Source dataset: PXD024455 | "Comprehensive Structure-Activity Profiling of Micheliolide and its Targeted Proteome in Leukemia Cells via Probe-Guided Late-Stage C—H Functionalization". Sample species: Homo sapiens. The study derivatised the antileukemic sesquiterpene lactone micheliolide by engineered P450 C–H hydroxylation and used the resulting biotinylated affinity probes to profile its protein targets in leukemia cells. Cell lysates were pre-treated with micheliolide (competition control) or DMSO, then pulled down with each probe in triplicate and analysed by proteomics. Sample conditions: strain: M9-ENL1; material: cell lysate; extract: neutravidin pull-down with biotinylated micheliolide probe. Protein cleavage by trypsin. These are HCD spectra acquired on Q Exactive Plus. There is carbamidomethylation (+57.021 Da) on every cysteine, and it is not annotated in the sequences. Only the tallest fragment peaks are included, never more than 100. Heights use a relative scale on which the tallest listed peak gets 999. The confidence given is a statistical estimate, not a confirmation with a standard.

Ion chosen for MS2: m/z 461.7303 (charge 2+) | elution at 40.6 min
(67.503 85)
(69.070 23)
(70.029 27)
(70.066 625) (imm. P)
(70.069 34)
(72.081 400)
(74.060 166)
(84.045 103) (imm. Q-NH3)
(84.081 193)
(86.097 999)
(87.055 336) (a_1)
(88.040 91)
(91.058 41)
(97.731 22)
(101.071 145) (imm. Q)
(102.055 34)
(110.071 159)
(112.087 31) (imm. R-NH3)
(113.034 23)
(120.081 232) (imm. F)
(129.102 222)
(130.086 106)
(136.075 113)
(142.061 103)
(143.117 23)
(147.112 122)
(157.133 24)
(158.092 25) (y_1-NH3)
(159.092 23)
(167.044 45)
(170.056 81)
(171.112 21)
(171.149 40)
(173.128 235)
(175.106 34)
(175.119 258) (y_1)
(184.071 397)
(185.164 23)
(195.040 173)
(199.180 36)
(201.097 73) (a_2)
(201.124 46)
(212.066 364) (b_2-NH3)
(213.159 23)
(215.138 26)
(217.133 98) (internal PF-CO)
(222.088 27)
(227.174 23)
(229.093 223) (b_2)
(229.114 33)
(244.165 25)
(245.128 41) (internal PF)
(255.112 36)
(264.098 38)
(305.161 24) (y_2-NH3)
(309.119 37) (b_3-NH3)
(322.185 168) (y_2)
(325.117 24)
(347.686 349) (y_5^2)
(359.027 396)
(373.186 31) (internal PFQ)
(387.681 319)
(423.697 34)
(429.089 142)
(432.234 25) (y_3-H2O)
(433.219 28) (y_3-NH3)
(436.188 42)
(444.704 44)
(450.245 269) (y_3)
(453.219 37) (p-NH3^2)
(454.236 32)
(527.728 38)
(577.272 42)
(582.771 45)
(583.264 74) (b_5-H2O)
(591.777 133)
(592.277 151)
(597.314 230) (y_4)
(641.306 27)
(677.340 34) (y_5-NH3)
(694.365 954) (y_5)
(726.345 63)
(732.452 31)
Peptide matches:
  NNPFQFR	0.99
Modifications: none
Elemental formula: C42H59N13O11
Monoisotopic mass: 921.4457 Da
Precursor mass error: +0.4 ppm
Share of listed intensity explained: 45%
Protein match: Cleavage and polyadenylation specificity factor subunit 2 (CPSF2, Q9P2I0)
Location: 300-306
Measured neutral mass: 921.446 Da
Order not shown by the fragments: none